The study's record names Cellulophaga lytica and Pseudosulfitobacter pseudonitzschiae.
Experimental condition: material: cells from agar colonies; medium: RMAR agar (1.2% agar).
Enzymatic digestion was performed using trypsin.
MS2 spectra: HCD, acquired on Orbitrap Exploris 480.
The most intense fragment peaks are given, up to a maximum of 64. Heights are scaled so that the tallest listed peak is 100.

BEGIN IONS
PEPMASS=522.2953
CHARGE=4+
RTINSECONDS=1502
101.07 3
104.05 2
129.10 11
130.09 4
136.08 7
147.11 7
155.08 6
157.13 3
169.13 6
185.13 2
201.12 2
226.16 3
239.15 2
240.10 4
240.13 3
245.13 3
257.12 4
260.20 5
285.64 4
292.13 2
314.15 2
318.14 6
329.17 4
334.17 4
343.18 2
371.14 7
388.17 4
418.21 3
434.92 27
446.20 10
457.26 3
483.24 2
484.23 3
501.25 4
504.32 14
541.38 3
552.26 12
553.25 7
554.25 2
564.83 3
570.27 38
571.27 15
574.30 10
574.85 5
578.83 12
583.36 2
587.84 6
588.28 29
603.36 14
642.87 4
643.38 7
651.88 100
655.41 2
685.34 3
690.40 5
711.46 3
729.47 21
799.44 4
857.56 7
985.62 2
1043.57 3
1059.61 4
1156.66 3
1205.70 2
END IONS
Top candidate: QQMLSPVPGYQKPKPFLK
Match confidence: 99%
Runners-up: none
Theoretical neutral mass: 2085.1445 Da
Mass error: +3.6 ppm
Bonds covered: 14 of 17
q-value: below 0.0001
Protein match: Spermatogenesis-associated protein 20-like TRX domain-containing protein (Celly_0107, F0RFY2)
Location: 137-154
Organism: Cellulophaga lytica
Marked peaks: 101.07 (a1), 104.05 (immonium M), 129.10 (y1-H2O), 130.09 (y1-NH3), 136.08 (immonium Y), 147.11 (y1), 155.08 (PG internal), 201.12 (LS internal), 226.16 (KP internal), 240.10 (b2-NH3), 245.13 (ML internal), 257.12 (b2), 260.20 (y2), 292.13 (YQ internal), 318.14 (PGY internal), 371.14 (b3-NH3), 388.17 (b3), 434.92 (y11 3+), 446.20 (PGYQ internal), 483.24 (b4-H2O), 501.25 (b4), 504.32 (y4), 570.27 (b5-H2O), 574.30 (PGYQK internal), 574.85 (y9 2+), 583.36 (PKPFL internal), 588.28 (b5), 603.36 (y10 2+), 643.38 (y11-NH3 2+), 651.88 (y11 2+), 685.34 (b6), 729.47 (y6), 857.56 (y7), 985.62 (y8), 1205.70 (y10)